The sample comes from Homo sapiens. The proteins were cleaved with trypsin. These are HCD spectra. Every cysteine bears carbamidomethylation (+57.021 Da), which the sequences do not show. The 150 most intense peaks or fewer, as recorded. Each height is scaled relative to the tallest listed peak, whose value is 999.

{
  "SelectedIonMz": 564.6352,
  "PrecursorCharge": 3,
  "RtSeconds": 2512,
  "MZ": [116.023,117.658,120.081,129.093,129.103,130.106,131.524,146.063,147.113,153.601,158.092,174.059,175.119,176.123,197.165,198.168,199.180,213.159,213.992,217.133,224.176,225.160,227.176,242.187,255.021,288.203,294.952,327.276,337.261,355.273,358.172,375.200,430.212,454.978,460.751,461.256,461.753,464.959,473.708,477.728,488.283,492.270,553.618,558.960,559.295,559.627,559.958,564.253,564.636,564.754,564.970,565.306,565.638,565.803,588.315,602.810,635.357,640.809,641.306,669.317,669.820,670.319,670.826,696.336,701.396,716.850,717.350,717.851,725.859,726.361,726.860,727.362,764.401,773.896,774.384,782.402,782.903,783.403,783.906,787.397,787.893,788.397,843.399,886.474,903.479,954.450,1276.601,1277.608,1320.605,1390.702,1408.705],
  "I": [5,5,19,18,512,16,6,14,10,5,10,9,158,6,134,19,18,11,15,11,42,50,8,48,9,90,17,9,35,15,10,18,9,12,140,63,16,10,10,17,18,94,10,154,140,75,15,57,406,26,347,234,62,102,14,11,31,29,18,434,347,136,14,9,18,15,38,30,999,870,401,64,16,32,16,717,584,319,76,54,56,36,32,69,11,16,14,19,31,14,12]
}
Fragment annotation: 175.119 y1 +R, 375.200 y3 +AE, 488.283 y4 +I, 635.357 y5 +F, 764.401 y6 +E, 460.751 y7++ +R, 640.809 y10++ +NMD, 669.317 y11++ +G, 725.859 y12++ +I, 782.402 y13++ +L, 242.187 b2 +KL, 355.273 b3 +I, 602.810 b10++, 158.092 y1-NH3, 358.172 y3-NH3, 903.479 y7-NH3, 1320.605 y11-NH3, 716.850 y12-H2O++, 717.350 y12-NH3++, 773.896 y13-NH3++, 224.176 b2-H2O, 225.160 b2-NH3, 337.261 b3-H2O, 327.276 a3, 558.960 precursor-NH3+++, 564.636 precursor+++, 199.180 int(LI-CO), 227.176 int(LI), 120.081 imm. F, 176.123 y1 M+1, 461.256 y7++ M+1, 461.753 y7++ M+2, 559.295 precursor-NH3+++ M+1, 559.627 precursor-NH3+++ M+2, 559.958 precursor-NH3+++ M+3, 564.970 precursor+++ M+1, 565.306 precursor+++ M+2, 565.638 precursor+++ M+3, 641.306 y10++ M+1, 669.820 y11++ M+1, 670.319 y11++ M+2, 670.826 y11++ M+3, 717.851 y12-NH3++ M+1, 726.361 y12++ M+1, 726.860 y12++ M+2, 727.362 y12++ M+3, 782.903 y13++ M+1, 783.403 y13++ M+2, 783.906 y13++ M+3
Best match: KLIGNMDREFIAER
P(correct): 0.99
Mods: none; Error: +0.8 ppm; Cleavages seen: 10 of 13; Protein: PX domain-containing protein kinase-like protein (PXK, Q7Z7A4); Residues: 79-92; Taxon: Homo sapiens; Neutral mass: 1690.884 Da; Residues whose order the peaks leave open: N5-D7, A12-E13